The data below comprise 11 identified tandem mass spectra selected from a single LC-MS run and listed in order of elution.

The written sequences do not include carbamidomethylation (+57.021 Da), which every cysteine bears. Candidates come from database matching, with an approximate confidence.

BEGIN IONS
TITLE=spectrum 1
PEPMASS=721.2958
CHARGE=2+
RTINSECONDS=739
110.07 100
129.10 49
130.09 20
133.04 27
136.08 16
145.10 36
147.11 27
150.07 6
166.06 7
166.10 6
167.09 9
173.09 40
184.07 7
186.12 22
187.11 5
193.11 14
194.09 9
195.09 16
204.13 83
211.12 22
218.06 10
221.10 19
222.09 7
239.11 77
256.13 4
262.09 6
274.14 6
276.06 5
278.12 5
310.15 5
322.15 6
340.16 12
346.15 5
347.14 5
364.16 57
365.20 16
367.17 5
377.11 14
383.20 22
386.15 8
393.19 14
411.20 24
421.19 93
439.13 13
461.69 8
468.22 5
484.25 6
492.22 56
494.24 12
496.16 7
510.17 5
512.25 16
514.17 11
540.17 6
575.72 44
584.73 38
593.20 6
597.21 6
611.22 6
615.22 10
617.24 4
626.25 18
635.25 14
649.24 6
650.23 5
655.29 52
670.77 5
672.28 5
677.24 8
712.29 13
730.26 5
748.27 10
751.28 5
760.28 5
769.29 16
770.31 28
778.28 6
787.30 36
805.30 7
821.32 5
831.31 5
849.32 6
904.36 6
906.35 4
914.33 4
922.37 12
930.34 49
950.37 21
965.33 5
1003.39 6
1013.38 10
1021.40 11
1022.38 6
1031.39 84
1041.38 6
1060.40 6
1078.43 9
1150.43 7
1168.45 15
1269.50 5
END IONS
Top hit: TATHTCDYAGCGK, near certain
Elemental formula: C57H88N18O22S2 | Error: +0.6 ppm | Order not fixed by the main ion series: none
What each peak is: H immonium at 110.07 | y4+ at 421.19 | y9+ at 1031.39 | y2+ at 204.13 | int(TH) at 239.11 | y3+ at 364.16 | y5+ at 492.22 | y6+ at 655.29 | y8+ at 930.34 | y1-H2O+ at 129.10 | y10-H2O++ at 575.72 | b2+ at 173.09 | y10++ at 584.73 | a2+ at 145.10 | b7+ at 787.30 | y7+ at 770.31 | y1+ at 147.11 | C(cam) immonium at 133.04 | b4+ at 411.20 | int(TH-CO) at 211.12 | a4+ at 383.20 | y2-H2O+ at 186.12 | b8+ at 950.37 | y1-NH3+ at 130.09 | int(TH-H2O) at 221.10 | y11-H2O++ at 626.25 | Y immonium at 136.08 | b7-H2O+ at 769.29 | b5+ at 512.25 | y10+ at 1168.45 | y11++ at 635.25 | b4-H2O+ at 393.19 | int(TCD) at 377.11 | int(CDY) at 439.13 | precursor-H2O++ at 712.29 | b5-H2O+ at 494.24 | int(THT) at 340.16 | a8+ at 922.37 | int(HTCD) at 514.17 | b9+ at 1021.40 | y9-H2O+ at 1013.38 | int(GC) at 218.06 | b10+ at 1078.43 | y10-H2O+ at 1150.43 | b9-H2O+ at 1003.39 | int(TCDY) at 540.17 | a5+ at 484.25 | b3+ at 274.14 | int(THT-H2O) at 322.15 | int(TC) at 262.09 | b6+ at 672.28 | y3-NH3+ at 347.14 | y2-NH3+ at 187.11 | y12++ at 670.77 | y11+ at 1269.50 | int(ATH) at 310.15 | int(CD) at 276.06 | y3-H2O+ at 346.15 | b3-H2O+ at 256.13

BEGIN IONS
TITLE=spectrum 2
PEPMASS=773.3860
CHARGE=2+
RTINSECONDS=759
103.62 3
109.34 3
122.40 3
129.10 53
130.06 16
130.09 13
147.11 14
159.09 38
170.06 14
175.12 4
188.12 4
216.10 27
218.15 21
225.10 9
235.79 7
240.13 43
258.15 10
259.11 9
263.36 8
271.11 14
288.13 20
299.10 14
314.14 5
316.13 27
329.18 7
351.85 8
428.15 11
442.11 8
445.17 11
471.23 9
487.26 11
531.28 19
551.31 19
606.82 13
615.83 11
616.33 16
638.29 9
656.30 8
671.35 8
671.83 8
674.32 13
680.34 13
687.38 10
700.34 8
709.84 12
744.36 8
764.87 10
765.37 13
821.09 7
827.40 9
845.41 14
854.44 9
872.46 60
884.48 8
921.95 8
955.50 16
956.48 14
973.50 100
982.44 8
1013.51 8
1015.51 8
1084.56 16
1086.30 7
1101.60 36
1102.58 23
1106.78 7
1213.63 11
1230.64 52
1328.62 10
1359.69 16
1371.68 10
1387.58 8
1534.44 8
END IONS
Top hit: WEEKTGQRPSEAK, near certain
Elemental formula: C66H104N20O23 | Error: -0.6 ppm | Order not fixed by the main ion series: G6-Q7, P9-E11
What each peak is: y9+ at 973.50 | y8+ at 872.46 | y1-H2O+ at 129.10 | y11+ at 1230.64 | int(EK-H2O) at 240.13 | W immonium at 159.09 | y10+ at 1101.60 | b2+ at 316.13 | y2+ at 218.15 | a2+ at 288.13 | y5+ at 531.28 | y10++ at 551.31 | y9-H2O+ at 955.50 | y10-NH3+ at 1084.56 | y12+ at 1359.69 | y1+ at 147.11 | y9-NH3+ at 956.48 | y11-H2O++ at 606.82 | y12++ at 680.34 | b5+ at 674.32 | y1-NH3+ at 130.09 | precursor-NH3++ iso1 at 765.37 | y11++ at 615.83 | y11-NH3+ at 1213.63 | y9++ at 487.26 | b3+ at 445.17 | y6+ at 687.38 | int(EK) at 258.15 | b11+ at 1328.62 | precursor-NH3++ at 764.87 | y8-H2O+ at 854.44 | b8+ at 1015.51 | b5-H2O+ at 656.30 | y12-NH3++ at 671.83 | y12-H2O++ at 671.35 | b12++ at 700.34 | y3-H2O+ at 329.18 | int(PSE) at 314.14

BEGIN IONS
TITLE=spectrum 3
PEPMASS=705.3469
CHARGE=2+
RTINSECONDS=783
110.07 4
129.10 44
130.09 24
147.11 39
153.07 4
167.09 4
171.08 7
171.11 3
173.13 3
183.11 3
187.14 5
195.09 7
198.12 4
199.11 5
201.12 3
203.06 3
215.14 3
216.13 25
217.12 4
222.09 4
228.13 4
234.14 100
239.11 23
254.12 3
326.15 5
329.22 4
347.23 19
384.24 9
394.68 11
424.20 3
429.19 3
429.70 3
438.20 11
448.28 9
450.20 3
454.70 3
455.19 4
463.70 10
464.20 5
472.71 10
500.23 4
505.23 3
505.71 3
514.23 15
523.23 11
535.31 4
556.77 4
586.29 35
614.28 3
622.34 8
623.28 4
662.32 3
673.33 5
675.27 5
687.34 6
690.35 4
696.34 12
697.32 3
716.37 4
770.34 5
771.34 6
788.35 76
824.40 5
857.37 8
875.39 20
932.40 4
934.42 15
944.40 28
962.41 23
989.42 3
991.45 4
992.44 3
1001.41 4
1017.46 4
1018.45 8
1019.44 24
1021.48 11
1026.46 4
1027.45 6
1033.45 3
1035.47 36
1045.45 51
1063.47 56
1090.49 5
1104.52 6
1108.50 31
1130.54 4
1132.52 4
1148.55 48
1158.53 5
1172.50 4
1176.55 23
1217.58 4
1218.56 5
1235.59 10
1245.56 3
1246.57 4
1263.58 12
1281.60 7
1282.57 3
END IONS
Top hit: LNRSDSDSSTLSK, near certain
Elemental formula: C55H96N18O25 | Error: -0.1 ppm | Order not fixed by the main ion series: L1-N2, S4-D5
What each peak is: y2+ at 234.14 | b7+ at 788.35 | b10+ at 1063.47 | b10-H2O+ at 1045.45 | a11+ at 1148.55 | y1-H2O+ at 129.10 | y1+ at 147.11 | a10+ at 1035.47 | b5+ at 586.29 | b9-H2O+ at 944.40 | y2-H2O+ at 216.13 | y1-NH3+ at 130.09 | b11+ at 1176.55 | b9+ at 962.41 | b8+ at 875.39 | y3+ at 347.23 | a9+ at 934.42 | precursor-H2O++ at 696.34 | b12+ at 1263.58 | b8++ at 438.20 | b7++ at 394.68 | b10-H2O++ at 523.23 | a12+ at 1235.59 | b9-H2O++ at 472.71 | y4+ at 448.28 | b3+ at 384.24 | y6+ at 622.34 | b8-H2O+ at 857.37 | y8+ at 824.40 | b6+ at 673.33 | int(TL-CO) at 187.14 | b7-H2O+ at 770.34 | b11-H2O+ at 1158.53 | y10+ at 1026.46 | y2-NH3+ at 217.12 | y5+ at 535.31 | y3-H2O+ at 329.22 | b12-H2O+ iso1 at 1246.57 | b2+ at 228.13 | int(LS) at 201.12 | y10-NH3++ at 505.23 | b12-H2O+ at 1245.56 | int(TL) at 215.14 | int(LS-CO) at 173.13 | int(SD) at 203.06 | int(LS-H2O) at 183.11 | b8-H2O++ at 429.19

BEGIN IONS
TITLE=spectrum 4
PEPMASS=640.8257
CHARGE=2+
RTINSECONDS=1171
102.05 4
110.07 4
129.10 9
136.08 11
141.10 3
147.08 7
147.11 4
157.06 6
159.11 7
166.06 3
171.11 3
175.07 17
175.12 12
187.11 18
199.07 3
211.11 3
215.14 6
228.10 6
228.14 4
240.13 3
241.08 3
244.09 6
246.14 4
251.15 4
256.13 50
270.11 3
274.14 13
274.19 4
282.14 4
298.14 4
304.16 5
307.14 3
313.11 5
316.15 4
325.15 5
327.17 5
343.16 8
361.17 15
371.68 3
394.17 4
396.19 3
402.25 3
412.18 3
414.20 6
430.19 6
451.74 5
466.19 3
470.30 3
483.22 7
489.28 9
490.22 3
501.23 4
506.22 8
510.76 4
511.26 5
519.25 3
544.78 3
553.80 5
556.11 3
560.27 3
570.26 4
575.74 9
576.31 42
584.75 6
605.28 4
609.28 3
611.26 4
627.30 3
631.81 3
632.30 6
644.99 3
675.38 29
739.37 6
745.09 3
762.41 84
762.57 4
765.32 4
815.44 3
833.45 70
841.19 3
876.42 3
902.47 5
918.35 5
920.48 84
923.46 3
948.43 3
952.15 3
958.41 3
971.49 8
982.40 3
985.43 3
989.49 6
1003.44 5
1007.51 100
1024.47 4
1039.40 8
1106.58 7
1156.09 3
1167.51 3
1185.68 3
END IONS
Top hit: SSVSSASVSSQVR, near certain
Elemental formula: C50H89N17O22 | Error: +0.0 ppm | Order not fixed by the main ion series: none
What each peak is: y10+ at 1007.51 | y9+ at 920.48 | y7+ at 762.41 | y8+ at 833.45 | b3-H2O+ at 256.13 | y5+ at 576.31 | y6+ at 675.38 | int(SV) at 187.11 | b2+ at 175.07 | b4+ at 361.17 | b3+ at 274.14 | y1+ at 175.12 | y4+ at 489.28 | b4-H2O+ at 343.16 | y11+ at 1106.58 | int(SV-CO) at 159.11 | a2+ at 147.08 | b2-H2O+ at 157.06 | y10-H2O+ at 989.49 | b5-H2O+ at 430.19 | y9-H2O+ at 902.47 | y11++ at 553.80 | y9-H2O++ at 451.74 | b6-H2O+ at 501.23 | y2+ at 274.19 | int(QV) at 228.14 | a3+ at 246.14 | y8-H2O+ at 815.44 | y3+ at 402.25 | y11-H2O++ at 544.78

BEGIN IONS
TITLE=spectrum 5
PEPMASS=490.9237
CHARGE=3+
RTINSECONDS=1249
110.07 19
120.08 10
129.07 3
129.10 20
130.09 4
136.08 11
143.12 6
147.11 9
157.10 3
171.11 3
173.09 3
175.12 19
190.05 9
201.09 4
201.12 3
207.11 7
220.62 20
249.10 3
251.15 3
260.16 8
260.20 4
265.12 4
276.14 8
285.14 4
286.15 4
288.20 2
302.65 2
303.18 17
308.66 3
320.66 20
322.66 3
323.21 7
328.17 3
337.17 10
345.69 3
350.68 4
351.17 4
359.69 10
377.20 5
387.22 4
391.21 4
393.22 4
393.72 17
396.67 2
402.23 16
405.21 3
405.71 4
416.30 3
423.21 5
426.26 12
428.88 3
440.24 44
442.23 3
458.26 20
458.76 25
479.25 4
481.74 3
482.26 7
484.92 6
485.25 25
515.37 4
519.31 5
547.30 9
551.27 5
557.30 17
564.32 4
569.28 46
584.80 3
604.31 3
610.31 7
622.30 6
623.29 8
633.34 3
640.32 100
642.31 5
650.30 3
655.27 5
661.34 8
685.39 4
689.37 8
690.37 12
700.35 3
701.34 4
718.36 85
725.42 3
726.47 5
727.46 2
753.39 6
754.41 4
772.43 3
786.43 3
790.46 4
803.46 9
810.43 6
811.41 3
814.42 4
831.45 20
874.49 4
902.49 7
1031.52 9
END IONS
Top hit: SFRGVNGLAEHQR, near certain
Elemental formula: C62H99N23O19 | Error: +0.3 ppm | Order not fixed by the main ion series: S1-R3, G4-V5
What each peak is: y5+ at 640.32 | b7+ at 718.36 | y4+ at 569.28 | y3+ at 440.24 | precursor-NH3+++ at 485.25 | y5++ at 320.66 | int(GV-CO) at 129.10 | y3++ at 220.62 | b8+ at 831.45 | H immonium at 110.07 | y1+ at 175.12 | y2+ at 303.18 | a7+ at 690.37 | b7++ at 359.69 | F immonium at 120.08 | a8+ at 803.46 | b10+ at 1031.52 | b5+ at 547.30 | b6+ at 661.34 | y5-NH3+ at 623.29 | y4-H2O++ at 276.14 | b9+ at 902.49 | a2+ at 207.11 | y11-NH3++ at 610.31 | y7+ at 810.43 | int(GL-CO) at 143.12 | precursor-H2O+++ at 484.92 | y6+ at 753.39 | y5-H2O+ at 622.30 | y4-H2O+ at 551.27 | y6++ at 377.20 | y3-NH3+ at 423.21 | a5+ at 519.31 | b8-NH3+ at 814.42 | y2-NH3+ at 286.15 | y7++ at 405.71 | a9+ at 874.49 | b7-NH3++ at 351.17 | b7-NH3+ at 701.34 | y4++ at 285.14 | b3+ at 391.21 | int(AE) at 201.09 | b7-H2O++ at 350.68 | int(GL) at 171.11 | b6-NH3++ at 322.66 | int(AE-CO) at 173.09 | b7-H2O+ at 700.35 | int(GV) at 157.10 | b11++ at 584.80 | a6+ at 633.34

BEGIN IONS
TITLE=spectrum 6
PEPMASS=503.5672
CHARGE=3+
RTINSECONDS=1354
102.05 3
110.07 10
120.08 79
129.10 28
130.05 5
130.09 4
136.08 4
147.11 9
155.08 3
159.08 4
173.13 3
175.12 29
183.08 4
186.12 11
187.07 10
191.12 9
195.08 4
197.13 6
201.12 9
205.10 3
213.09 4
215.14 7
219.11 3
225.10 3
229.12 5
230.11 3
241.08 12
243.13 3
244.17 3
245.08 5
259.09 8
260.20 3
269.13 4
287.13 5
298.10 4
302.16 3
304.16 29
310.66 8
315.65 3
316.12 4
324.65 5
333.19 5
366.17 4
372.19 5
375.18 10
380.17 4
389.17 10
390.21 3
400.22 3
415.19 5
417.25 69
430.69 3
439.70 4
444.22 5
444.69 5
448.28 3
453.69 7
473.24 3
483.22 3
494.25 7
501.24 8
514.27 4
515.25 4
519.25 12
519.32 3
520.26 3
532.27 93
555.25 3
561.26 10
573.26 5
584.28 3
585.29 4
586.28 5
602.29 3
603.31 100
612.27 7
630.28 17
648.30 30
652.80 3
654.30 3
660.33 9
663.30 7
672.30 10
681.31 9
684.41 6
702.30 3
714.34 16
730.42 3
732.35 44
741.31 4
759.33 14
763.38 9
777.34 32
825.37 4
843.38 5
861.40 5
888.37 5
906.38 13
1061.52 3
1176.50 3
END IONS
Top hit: FGKGEEEEADLER, near certain
Elemental formula: C63H97N17O26 | Error: +0.5 ppm | Order not fixed by the main ion series: none
What each peak is: y5+ at 603.31 | y4+ at 532.27 | F immonium at 120.08 | y3+ at 417.25 | y6+ at 732.35 | b7+ at 777.34 | b6+ at 648.30 | y2+ at 304.16 | y1+ at 175.12 | y6-H2O+ at 714.34 | b7-H2O+ at 759.33 | b8+ at 906.38 | int(EE-H2O) at 241.08 | int(GK) at 186.12 | b7++ at 389.17 | int(GE) at 187.07 | y12-H2O++ at 672.30 | y12++ at 681.31 | int(DL-CO) at 201.12 | int(EE) at 259.09 | b8++ at 453.69 | int(LE-CO) at 215.14 | y7+ at 861.40 | b6++ at 324.65 | int(DL) at 229.12 | y7-H2O+ at 843.38 | b8-H2O+ at 888.37 | y5-NH3+ at 586.28 | y2-NH3+ at 287.13 | b3+ at 333.19 | int(GKGE) at 372.19 | b8-H2O++ at 444.69 | y4-H2O+ at 514.27 | int(GEE) at 316.12 | y5-H2O+ at 585.29 | y4-NH3+ at 515.25 | int(GEE-H2O) at 298.10 | int(GE-CO) at 159.08 | b7-H2O++ at 380.17 | y10+ at 1176.50 | b6-H2O++ at 315.65 | E immonium at 102.05 | y11++ at 652.80 | b2+ at 205.10 | int(LE) at 243.13 | y5++ at 302.16 | b4+ at 390.21 | y3-NH3+ at 400.22

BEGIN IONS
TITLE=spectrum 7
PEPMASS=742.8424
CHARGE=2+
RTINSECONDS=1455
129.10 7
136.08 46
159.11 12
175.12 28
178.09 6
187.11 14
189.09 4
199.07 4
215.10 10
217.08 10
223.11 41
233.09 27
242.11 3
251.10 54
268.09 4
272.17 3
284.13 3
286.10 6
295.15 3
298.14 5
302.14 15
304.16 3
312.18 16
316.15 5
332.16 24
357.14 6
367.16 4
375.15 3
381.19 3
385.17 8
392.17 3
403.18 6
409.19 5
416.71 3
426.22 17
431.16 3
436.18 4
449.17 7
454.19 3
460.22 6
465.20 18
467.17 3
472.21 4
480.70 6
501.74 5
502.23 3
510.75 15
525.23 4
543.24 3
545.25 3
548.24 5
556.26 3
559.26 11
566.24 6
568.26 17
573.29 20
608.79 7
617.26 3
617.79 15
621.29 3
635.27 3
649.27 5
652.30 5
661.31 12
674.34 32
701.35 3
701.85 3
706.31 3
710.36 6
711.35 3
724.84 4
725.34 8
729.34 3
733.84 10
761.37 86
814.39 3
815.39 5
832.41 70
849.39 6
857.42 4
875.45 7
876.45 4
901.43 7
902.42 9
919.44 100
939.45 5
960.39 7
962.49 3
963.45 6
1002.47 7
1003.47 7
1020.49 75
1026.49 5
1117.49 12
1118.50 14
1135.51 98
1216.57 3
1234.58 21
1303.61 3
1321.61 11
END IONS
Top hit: YSVDTSASTFNHR, near certain
Elemental formula: C63H93N19O23 | Error: +0.7 ppm | Order not fixed by the main ion series: none
What each peak is: y8+ at 919.44 | y10+ at 1135.51 | y6+ at 761.37 | y9+ at 1020.49 | y7+ at 832.41 | b2+ at 251.10 | Y immonium at 136.08 | a2+ at 223.11 | y5+ at 674.34 | y1+ at 175.12 | b2-H2O+ at 233.09 | b3-H2O+ at 332.16 | y11+ at 1234.58 | y4+ at 573.29 | b4+ at 465.20 | y10++ at 568.26 | y3+ at 426.22 | y2+ at 312.18 | y11++ at 617.79 | y9++ at 510.75 | int(SVD) at 302.14 | int(SV) at 187.11 | int(SV-CO) at 159.11 | y12++ at 661.31 | y10-H2O++ at 559.26 | y12+ at 1321.61 | precursor-H2O++ at 733.84 | int(VD) at 215.10 | int(DT) at 217.08 | y8-NH3+ at 902.42 | y8-H2O+ at 901.43 | y9-H2O+ iso1 at 1003.47 | y11-H2O++ at 608.79 | y9-H2O+ at 1002.47 | y8++ at 460.22 | b5+ at 566.24 | int(SVDT) at 403.18 | y7-NH3+ at 815.39 | y9-H2O++ at 501.74 | y12-H2O++ at 652.30 | b5-H2O+ at 548.24 | y3-NH3+ at 409.19 | int(TS) at 189.09 | int(DT-H2O) at 199.07 | y7++ at 416.71 | y12-H2O+ at 1303.61 | int(DTSA) at 375.15 | y6++ at 381.19 | y11-H2O+ at 1216.57 | y4-NH3+ at 556.26 | b6-H2O+ at 635.27 | y7-H2O+ at 814.39 | y9-NH3++ at 502.23 | y2-NH3+ at 295.15 | b7-H2O+ at 706.31 | int(SVD-H2O) at 284.13

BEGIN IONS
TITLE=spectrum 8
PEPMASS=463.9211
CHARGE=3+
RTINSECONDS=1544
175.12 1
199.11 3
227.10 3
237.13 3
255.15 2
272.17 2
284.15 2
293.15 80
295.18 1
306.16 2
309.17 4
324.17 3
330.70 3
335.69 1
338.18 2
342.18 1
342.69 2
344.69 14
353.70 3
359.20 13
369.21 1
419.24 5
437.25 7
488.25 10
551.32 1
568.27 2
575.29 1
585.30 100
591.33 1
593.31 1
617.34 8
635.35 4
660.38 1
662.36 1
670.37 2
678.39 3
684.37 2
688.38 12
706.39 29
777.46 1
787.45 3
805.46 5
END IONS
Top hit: VHSLPTAVPESPR, near certain
Elemental formula: C61H100N18O19 | Error: +0.2 ppm | Order not fixed by the main ion series: V1-H2, P5-T6
What each peak is: y5+ at 585.30 | y5++ at 293.15 | b7+ at 706.39 | b7-H2O++ at 344.69 | y3+ at 359.20 | b7-H2O+ at 688.38 | y4+ at 488.25 | b6-H2O+ at 617.34 | b4+ at 437.25 | b4-H2O+ at 419.24 | b8+ at 805.46 | b6+ at 635.35 | b6-H2O++ at 309.17 | a7+ at 678.39 | b7++ at 353.70 | b2+ at 237.13 | int(PT) at 199.11 | b3+ at 324.17 | int(PE) at 227.10 | b8-H2O+ at 787.45 | y6++ at 342.69 | y5-H2O++ at 284.15 | int(HSL) at 338.18 | y5-NH3+ at 568.27 | y2-NH3+ at 255.15 | y6+ at 684.37 | b3-H2O+ at 306.16 | y2+ at 272.17 | int(PTAV) at 369.21 | y3-NH3+ at 342.18 | a8+ at 777.46 | y1+ at 175.12

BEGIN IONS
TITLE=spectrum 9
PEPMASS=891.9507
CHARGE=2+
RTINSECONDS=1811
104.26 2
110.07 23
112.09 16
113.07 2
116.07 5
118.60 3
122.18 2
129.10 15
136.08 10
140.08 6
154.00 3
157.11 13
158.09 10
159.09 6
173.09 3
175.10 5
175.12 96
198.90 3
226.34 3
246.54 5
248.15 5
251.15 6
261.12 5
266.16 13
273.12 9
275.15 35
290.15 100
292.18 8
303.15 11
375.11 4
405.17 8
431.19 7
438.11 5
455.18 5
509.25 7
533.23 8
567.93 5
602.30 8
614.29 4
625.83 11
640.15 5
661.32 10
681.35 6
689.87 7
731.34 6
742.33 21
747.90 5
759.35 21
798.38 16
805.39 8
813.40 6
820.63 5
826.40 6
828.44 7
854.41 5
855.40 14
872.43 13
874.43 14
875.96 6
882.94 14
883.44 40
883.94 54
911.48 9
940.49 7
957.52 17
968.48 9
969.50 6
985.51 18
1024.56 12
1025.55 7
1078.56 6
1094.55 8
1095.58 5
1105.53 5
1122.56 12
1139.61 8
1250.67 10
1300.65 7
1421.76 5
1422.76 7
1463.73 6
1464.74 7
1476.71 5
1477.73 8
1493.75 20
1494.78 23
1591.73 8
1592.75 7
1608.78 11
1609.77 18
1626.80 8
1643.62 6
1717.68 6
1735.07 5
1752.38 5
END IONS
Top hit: RYYFELLHKQDDR, near certain
Elemental formula: C81H119N23O23 | Error: +1.1 ppm | Order not fixed by the main ion series: F4-E5
What each peak is: y2+ at 290.15 | y1+ at 175.12 | precursor-NH3++ iso1 at 883.94 | precursor-NH3++ at 883.44 | H immonium at 110.07 | b5+ at 759.35 | b5-NH3+ at 742.33 | b11+ at 1493.75 | b7+ at 985.51 | y12-NH3+ at 1609.77 | a7+ at 957.52 | y6+ at 798.38 | R-NH3 immonium at 112.09 | precursor-H2O++ at 882.94 | b6-NH3+ at 855.40 | b6+ at 872.43 | y1-H2O+ at 157.11 | int(HK) at 266.16 | y8+ at 1024.56 | b8+ at 1122.56 | b2-NH3+ at 303.15 | b9++ at 625.83 | b12+ at 1608.78 | y5+ at 661.32 | Y immonium at 136.08 | y1-NH3+ at 158.09 | b9+ at 1250.67 | b7-NH3+ at 968.48 | y2-NH3+ at 273.12 | y7+ at 911.48 | y4+ at 533.23 | y3+ at 405.17 | y12-NH3++ at 805.39 | a2+ at 292.18 | y12+ at 1626.80 | b12-NH3+ at 1591.73 | b11-NH3+ iso1 at 1477.73 | b10++ at 689.87 | y10+ at 1300.65 | int(HKQD) at 509.25 | y11+ iso1 at 1464.74 | b10-NH3++ at 681.35 | y11+ at 1463.73 | int(LH) at 251.15 | b6-H2O+ at 854.41 | b11-NH3+ at 1476.71 | b8-NH3+ at 1105.53

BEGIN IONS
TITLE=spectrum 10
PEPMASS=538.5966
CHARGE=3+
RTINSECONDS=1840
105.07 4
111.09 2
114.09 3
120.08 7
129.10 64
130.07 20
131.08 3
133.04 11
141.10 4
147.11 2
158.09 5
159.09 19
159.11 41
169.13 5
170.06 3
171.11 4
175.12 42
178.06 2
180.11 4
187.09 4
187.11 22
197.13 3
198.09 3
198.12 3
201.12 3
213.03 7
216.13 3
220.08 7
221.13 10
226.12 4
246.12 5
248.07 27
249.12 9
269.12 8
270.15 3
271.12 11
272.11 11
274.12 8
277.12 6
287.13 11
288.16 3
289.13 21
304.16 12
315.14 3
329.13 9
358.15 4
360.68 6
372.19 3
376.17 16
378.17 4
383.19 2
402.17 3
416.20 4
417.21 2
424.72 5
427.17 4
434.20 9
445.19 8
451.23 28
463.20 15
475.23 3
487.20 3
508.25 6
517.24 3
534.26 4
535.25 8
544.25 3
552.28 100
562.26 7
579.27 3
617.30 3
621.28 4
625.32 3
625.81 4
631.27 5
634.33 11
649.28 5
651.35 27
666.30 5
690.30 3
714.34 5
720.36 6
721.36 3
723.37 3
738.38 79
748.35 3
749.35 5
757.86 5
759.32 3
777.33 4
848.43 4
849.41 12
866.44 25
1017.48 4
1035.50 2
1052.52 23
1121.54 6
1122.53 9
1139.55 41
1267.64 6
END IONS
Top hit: VSCKSWQSVTFER, near certain
Elemental formula: C70H108N20O22S | Error: +0.7 ppm | Order not fixed by the main ion series: none
What each peak is: y4+ at 552.28 | y6+ at 738.38 | y1+ at 175.12 | a2+ at 159.11 | y9+ at 1139.55 | y3+ at 451.23 | int(SC) at 248.07 | y5+ at 651.35 | y7+ at 866.44 | y8+ at 1052.52 | b2+ at 187.11 | int(CK) at 289.13 | W immonium at 159.09 | int(SCK) at 376.17 | int(SCKS) at 463.20 | y7-NH3+ at 849.41 | y2+ at 304.16 | C(cam) immonium at 133.04 | y10++ at 634.33 | y2-NH3+ at 287.13 | int(TF-CO) at 221.13 | int(TF) at 249.12 | y9-NH3+ at 1122.53 | b3-H2O+ at 329.13 | y3-NH3+ at 434.20 | int(SW) at 274.12 | y4-NH3+ at 535.25 | b5+ at 562.26 | F immonium at 120.08 | int(SC-CO) at 220.08 | y9-H2O+ at 1121.54 | y10+ at 1267.64 | y6-H2O+ at 720.36 | int(FE) at 277.12 | int(SW-CO) at 246.12 | y12++ at 757.86 | y12-NH3++ at 749.35 | y1-NH3+ at 158.09 | y11++ at 714.34 | y7-H2O++ at 424.72 | y7-H2O+ at 848.43 | y3++ at 226.12 | int(SCK-H2O) at 358.15 | int(TFE) at 378.17 | y10-NH3++ at 625.81 | int(KS-H2O) at 198.12 | int(SVT) at 288.16 | y6-NH3+ at 721.36 | b5-H2O+ at 544.25 | b6+ at 748.35 | b4+ at 475.23 | y10-H2O++ at 625.32 | int(VT) at 201.12 | int(SVT-H2O) at 270.15 | int(KS) at 216.13 | y8-NH3+ at 1035.50

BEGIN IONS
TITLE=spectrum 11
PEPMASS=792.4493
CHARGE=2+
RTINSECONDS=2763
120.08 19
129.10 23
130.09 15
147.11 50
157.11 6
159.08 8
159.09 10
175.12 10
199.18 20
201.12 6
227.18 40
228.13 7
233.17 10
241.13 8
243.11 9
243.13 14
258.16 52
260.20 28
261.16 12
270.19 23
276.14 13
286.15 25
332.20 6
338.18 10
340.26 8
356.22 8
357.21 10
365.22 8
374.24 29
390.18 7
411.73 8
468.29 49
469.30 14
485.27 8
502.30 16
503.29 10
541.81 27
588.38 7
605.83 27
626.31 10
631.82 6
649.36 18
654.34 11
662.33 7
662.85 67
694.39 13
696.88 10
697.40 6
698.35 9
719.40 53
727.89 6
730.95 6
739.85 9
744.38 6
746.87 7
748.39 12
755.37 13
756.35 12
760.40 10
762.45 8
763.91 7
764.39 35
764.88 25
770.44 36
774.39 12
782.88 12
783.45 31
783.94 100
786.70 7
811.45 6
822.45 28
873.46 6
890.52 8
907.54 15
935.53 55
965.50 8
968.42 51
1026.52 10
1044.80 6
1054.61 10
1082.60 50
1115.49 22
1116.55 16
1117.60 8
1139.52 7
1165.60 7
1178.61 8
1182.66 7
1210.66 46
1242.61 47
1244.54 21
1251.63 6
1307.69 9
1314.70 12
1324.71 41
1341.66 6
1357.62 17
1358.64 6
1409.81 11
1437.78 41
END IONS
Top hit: RLPTPEQIFQNIK, near certain
Elemental formula: C72H118N20O20 | Error: +0.6 ppm | Order not fixed by the main ion series: R1-L2, P3-T4, P5-E6
What each peak is: precursor-NH3++ at 783.94 | b11++ at 662.85 | b8+ at 935.53 | b12++ at 719.40 | y1+ at 147.11 | b9+ at 1082.60 | b4+ at 468.29 | b10+ at 1210.66 | b11+ at 1324.71 | b12+ at 1437.78 | precursor-H2O++ at 783.45 | y3+ at 374.24 | b7+ at 822.45 | y2+ at 260.20 | b10++ at 605.83 | b9++ at 541.81 | y1-H2O+ at 129.10 | b2+ at 270.19 | F immonium at 120.08 | y5+ at 649.36 | y4+ at 502.30 | y1-NH3+ at 130.09 | a8+ at 907.54 | b6+ at 694.39 | int(FQ) at 276.14 | y11+ at 1314.70 | int(IF) at 261.16 | b11-NH3++ at 654.34 | a9+ at 1054.61 | int(IF-CO) at 233.17 | y3-NH3+ at 357.21 | b11-NH3+ at 1307.69 | int(QN) at 243.11 | y7+ at 890.52 | b7++ at 411.73 | y6+ at 762.45 | y4-NH3+ at 485.27 | int(NI) at 228.13 | int(FQN) at 390.18 | a10+ at 1182.66

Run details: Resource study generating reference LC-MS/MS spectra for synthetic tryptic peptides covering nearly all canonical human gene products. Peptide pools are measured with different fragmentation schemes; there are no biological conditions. For these spectra the fragmentation method was HCD. Sample: chemically synthesised peptides.